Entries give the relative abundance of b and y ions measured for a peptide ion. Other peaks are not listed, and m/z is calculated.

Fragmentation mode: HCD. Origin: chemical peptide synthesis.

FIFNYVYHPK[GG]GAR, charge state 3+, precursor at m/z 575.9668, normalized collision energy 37
BEGIN PEAKS
(642.368 1.000) y5
(942.490 0.540) y7
(779.427 0.400) y6
(261.160 0.180) b2
(1041.559 0.180) y8
(390.217 0.150) y6++
(175.119 0.120) y1
(1204.622 0.080) y9
(602.815 0.070) y9++
(321.688 0.060) y5++
(471.749 0.060) y7++
(521.283 0.060) y8++
(303.178 0.050) y3
(545.315 0.050) y4
(733.370 0.050) y11++
(659.836 0.030) y10++
(776.391 0.020) b12++
END PEAKS

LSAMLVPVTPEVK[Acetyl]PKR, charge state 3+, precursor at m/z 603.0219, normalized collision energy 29
BEGIN PEAKS
(596.856 1.000) y10++
(895.536 0.510) y7
(498.795 0.280) y8++
(646.390 0.260) y11++
(1192.705 0.250) y10
(448.272 0.240) y7++
(996.584 0.190) y8
(403.201 0.170) b4
(272.160 0.110) b3
(201.123 0.100) b2
(400.267 0.060) y3
(516.285 0.060) b5
(669.441 0.050) y5
(570.372 0.040) y4
(615.353 0.040) b6
(1095.652 0.040) y9
(175.119 0.030) y1
(798.483 0.030) y6
(548.330 0.020) y9++
(702.932 0.020) y12++
(768.453 0.020) y13++
(803.971 0.020) y14++
(847.487 0.020) y15++
END PEAKS

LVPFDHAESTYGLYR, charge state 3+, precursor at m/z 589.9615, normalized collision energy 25
BEGIN PEAKS
(778.362 1.000) y13++
(213.160 0.140) b2
(508.288 0.090) y4
(671.351 0.050) y5
(656.302 0.040) y11++
(729.836 0.040) y12++
(859.431 0.040) y7
(598.788 0.030) y10++
(988.473 0.030) y8
(336.179 0.020) y5++
(772.399 0.020) y6
(1059.510 0.020) y9
(175.119 0.010) y1
(338.182 0.010) y2
(451.266 0.010) y3
(827.897 0.010) y14++
END PEAKS